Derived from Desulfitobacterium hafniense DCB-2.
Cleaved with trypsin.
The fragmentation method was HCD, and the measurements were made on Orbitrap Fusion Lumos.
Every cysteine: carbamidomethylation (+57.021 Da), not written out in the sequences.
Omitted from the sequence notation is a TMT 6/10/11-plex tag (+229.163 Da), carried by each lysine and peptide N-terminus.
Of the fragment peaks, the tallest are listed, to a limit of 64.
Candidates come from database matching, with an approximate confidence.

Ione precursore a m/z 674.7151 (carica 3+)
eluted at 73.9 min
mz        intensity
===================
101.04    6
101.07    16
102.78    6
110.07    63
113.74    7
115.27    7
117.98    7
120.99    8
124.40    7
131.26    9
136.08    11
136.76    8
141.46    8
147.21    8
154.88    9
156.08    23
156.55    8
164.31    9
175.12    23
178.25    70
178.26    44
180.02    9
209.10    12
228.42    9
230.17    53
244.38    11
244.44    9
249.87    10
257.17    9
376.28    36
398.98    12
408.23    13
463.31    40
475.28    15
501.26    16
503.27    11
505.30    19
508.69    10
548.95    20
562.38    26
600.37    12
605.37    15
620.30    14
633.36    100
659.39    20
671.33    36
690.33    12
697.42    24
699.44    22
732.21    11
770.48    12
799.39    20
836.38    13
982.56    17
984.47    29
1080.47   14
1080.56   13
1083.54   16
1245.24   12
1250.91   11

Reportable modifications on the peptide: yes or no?
Modifications to report: none.

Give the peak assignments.
376.28 = y1+; 463.31 = y2+; 562.38 = y3+; 699.44 = y4+; 770.48 = y5+; 982.56 = y7+; 505.30 = b3+; 633.36 = b4+; 605.37 = a4+; 408.23 = int(PPVN); 620.30 = int(PPVNPD); 101.07 = imm Q; 110.07 = imm H; 230.17 = whole tag

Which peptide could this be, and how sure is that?
  FAGQPPVNPDAHVSK - near certain, 99%

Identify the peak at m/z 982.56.
m/z 982.56 is labelled y7+, which refers to the last 7 residues (PDAHVSK), charge 1+.